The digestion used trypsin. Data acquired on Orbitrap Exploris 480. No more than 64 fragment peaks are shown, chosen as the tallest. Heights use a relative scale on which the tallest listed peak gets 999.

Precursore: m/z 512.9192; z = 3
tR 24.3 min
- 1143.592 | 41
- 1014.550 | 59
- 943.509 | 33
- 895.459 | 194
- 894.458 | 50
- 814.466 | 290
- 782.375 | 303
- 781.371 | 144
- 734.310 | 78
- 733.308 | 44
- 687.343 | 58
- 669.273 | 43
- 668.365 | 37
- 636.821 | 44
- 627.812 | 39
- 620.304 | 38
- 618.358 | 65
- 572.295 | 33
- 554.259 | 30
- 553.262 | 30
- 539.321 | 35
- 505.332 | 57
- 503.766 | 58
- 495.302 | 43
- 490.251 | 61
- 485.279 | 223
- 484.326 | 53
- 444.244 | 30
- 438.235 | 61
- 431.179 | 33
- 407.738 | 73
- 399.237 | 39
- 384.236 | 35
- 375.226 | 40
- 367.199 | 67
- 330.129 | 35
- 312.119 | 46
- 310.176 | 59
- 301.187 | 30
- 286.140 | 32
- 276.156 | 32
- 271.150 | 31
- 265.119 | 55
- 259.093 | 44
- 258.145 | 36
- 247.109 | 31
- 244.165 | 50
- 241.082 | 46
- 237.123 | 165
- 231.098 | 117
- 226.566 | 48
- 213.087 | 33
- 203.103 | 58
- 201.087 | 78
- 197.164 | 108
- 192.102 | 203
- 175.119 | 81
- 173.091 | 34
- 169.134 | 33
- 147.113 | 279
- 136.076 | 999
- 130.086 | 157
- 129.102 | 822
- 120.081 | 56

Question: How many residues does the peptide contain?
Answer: 13 residues.

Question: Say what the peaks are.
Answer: y1 147.113 | y2 276.156 | y3 375.226 | y4 490.251 | y7 814.466 | y7²⁺ 407.738 | y8 943.509 | y9 1014.550 | y10 1143.592 | y10²⁺ 572.295 | y11²⁺ 636.821 | y12²⁺ 687.343 | b2 265.119 | y1-H2O 129.102 | y1-NH3 130.086 | y2-H2O 258.145 | y11-H2O²⁺ 627.812 | b2-H2O 247.109 | a2 237.123 | internal EA-CO 173.091 | internal EA 201.087 | internal TE-CO 203.103 | internal TE-H2O 213.087 | internal TE 231.098 | internal EE-H2O 241.082 | internal EE 259.093 | internal EEA-H2O 312.119 | internal EEA 330.129 | internal TEEA 431.179 | internal PVKDV 539.321 | internal PVKDVE 668.365 | Imm-Y 136.076

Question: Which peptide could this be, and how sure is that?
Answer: YTEEAEPVKDVEK (99%)
Likely co-fragmented peptide: KILDDAGYK, charge 2, m/z 511.78; its peaks: y2 310.176 | y3 367.199 | y4 438.235 | y5 553.262 | y7 781.371 | y8 894.458